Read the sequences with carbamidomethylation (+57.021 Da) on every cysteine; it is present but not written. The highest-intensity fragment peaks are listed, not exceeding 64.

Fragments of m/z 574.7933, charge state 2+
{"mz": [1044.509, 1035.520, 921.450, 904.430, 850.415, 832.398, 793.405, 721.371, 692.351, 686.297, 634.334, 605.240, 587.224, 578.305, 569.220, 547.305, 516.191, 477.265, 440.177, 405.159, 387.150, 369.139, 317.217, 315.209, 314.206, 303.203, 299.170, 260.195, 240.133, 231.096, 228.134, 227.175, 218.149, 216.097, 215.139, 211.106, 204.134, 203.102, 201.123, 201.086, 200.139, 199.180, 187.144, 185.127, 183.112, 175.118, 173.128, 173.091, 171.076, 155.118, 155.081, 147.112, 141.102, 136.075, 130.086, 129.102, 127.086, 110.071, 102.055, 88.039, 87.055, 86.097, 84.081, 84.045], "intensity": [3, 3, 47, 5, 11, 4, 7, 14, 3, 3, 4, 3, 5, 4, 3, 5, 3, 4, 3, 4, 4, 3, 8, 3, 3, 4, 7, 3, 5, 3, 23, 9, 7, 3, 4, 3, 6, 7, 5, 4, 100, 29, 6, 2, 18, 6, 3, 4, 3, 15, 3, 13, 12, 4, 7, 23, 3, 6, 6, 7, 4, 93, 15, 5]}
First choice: NIAESSTEVAK (99%)
Elemental formula: C47H81N13O20; Intensity explained: 68%; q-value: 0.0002; Protein match: Vinculin (MEDL_36897, A0A8S3SQS6); Protein positions: 582-592; Observed mass: 1147.572 Da; Stretches of unproven order: N1-I2, T7-E8
Fragment assignments: 147.112: y1, 218.149: y2, 317.217: y3, 547.305: y5, 634.334: y6, 721.371: y7, 850.415: y8, 921.450: y9, 228.134: b2, 299.170: b3, 129.102: y1-18, 130.086: y1-17, 201.123: y2-17, 832.398: y8-18, 904.430: y9-17, 211.106: b2-17, 686.297: b7-17, 87.055: a1, 200.139: a2, 173.091: internal AE-28, 185.127: internal IA, 201.086: internal AE, 203.102: internal TE-28, 231.096: internal TE, 405.159: internal ESST, 84.045: Imm-E-18, 84.081: Imm-K-17, 86.097: Imm-L/I, 102.055: Imm-E

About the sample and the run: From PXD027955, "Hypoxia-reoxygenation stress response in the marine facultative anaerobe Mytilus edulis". Sample origin: Mytilus edulis. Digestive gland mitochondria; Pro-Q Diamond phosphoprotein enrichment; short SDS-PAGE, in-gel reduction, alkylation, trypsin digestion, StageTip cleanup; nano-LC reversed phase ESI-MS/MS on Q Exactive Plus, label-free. Sample details: material: digestive gland mitochondria; extract: phosphoprotein enrichment; treatment: hypoxia-reoxygenation (10 min anoxia, 15 min reoxygenation). Digested with trypsin.